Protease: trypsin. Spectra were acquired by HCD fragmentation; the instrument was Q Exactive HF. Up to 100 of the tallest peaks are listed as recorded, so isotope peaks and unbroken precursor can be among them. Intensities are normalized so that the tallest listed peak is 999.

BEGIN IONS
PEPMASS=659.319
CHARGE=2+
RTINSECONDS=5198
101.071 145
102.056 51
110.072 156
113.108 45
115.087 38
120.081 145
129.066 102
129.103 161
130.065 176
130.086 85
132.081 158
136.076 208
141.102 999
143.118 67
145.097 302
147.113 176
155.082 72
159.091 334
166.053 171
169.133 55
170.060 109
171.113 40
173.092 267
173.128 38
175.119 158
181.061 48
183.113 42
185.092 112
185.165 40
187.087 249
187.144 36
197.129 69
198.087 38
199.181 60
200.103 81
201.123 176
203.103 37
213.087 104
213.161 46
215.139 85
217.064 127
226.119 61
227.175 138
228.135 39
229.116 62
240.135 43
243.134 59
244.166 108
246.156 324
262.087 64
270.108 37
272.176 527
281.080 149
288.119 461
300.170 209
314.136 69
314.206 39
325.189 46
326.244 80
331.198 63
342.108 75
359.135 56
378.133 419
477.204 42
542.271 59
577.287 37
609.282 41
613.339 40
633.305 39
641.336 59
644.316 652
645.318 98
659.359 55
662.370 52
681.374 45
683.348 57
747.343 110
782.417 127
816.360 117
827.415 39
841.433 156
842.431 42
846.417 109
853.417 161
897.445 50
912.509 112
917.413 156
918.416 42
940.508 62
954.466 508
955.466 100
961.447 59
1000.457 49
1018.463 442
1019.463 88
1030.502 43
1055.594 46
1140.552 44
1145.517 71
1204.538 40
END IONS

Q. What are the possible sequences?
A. LWGDVNRVPDM(ox), 0.99

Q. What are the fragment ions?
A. 166.05 [y1] | 281.08 [y2] | 378.13 [y3] | 477.20 [y4] | 633.31 [y5] | 747.34 [y6] | 846.42 [y7] | 961.45 [y8] | 1018.46 [y9] | 1204.54 [y10] | 300.17 [b2] | 841.43 [b7] | 940.51 [b8] | 102.06 [y1-CH4SO] | 314.14 [y3-CH4SO] | 683.35 [y6-CH4SO] | 782.42 [y7-CH4SO] | 897.45 [y8-CH4SO] | 954.47 [y9-CH4SO] | 1000.46 [y9-H2O] | 1140.55 [y10-CH4SO] | 272.18 [a2] | 912.51 [a8] | 359.14 [internal WGD] | 159.09 [immonium W] | 842.43 [b7 13C] | 955.47 [y9-CH4SO 13C] | 1019.46 [y9 13C]

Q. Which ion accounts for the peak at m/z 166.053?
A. m/z 166.053 is identified as y1, representing the last residue (M), charge 1+.

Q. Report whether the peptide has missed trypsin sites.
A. 1, on the C-terminal side of R7.